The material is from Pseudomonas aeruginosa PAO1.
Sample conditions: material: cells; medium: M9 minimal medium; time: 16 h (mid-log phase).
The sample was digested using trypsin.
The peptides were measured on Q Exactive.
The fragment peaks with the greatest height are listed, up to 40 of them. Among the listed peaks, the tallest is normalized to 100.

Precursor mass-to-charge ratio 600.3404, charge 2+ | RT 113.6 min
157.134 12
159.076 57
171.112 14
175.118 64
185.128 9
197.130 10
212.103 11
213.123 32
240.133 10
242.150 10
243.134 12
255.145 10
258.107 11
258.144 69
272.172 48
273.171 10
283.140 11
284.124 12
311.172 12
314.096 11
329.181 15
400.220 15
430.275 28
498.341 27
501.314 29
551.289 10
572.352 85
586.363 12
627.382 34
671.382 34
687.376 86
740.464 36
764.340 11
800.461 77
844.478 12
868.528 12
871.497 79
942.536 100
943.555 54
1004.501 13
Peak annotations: [(175.118, "y1 +R"), (430.275, "y4 +ALA"), (501.314, "y5 +A"), (572.352, "y6 +A"), (687.376, "y7 +D"), (800.461, "y8 +L"), (871.497, "y9 +A"), (942.536, "y10 +A"), (159.076, "b2 +SA"), (258.144, "b3 +V"), (329.181, "b4 +A"), (400.220, "b5 +A"), (240.133, "b3-H2O"), (311.172, "b4-H2O"), (157.134, "AL-CO internal"), (171.112, "AV internal"), (185.128, "AL internal"), (242.150, "AVA internal"), (258.107, "DAA internal")]
Best candidate: SAVAALDAAALAR
Reliability: confident, 99%
Calculated monoisotopic mass: 1198.6670 Da
Error: -0.6 ppm
Bonds covered: 9 of 12
Protein: Bifunctional glutamine synthetase adenylyltransferase/adenylyl-removing enzyme (glnE, Q9HUF4)
Position in protein: 26-38
Species: Pseudomonas aeruginosa